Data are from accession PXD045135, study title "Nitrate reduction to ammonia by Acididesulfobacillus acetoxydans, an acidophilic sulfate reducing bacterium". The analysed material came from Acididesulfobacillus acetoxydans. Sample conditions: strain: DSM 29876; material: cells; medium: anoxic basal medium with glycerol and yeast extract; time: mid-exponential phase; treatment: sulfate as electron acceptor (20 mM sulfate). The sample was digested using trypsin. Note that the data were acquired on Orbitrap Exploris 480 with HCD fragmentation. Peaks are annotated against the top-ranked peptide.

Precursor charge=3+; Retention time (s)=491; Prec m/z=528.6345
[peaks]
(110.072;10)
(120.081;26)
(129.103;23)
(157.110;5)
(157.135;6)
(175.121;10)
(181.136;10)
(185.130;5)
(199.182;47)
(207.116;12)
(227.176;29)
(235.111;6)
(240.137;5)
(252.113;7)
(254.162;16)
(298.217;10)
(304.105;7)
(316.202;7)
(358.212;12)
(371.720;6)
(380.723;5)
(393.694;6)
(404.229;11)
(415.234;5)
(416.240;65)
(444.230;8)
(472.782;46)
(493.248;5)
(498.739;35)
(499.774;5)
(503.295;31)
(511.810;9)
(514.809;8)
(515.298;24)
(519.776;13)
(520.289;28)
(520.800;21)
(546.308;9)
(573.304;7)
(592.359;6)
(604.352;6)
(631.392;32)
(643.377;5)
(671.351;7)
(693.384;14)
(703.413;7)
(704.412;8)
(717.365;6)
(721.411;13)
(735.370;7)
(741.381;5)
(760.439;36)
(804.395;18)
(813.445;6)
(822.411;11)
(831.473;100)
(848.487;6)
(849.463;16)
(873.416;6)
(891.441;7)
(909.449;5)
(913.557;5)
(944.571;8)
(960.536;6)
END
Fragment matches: {"129.103": "y1-18", "503.295": "y4", "604.352": "y5", "671.351": "b6", "703.413": "y6", "913.557": "y8"}
Candidate: RAVQESPIVTERAK (confidence 0.90)
Modified residues: none
Chemical formula: C67H118N22O22
Monoisotopic mass: 1582.8791 Da
Cleavages seen: 4 of 13
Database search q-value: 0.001
Species: Acididesulfobacillus acetoxydans
Neutral mass: 1582.882 Da
Order not fixed by the main ion series: R1-S6, P7-I8, E11-K14
Probably mixed in: LLAEKVQTR, charge 2, m/z 529.33; its peaks: y1 175.121, b2 227.176, b3 298.217, y3 404.229, y5 631.392, y6 760.439, y7 831.473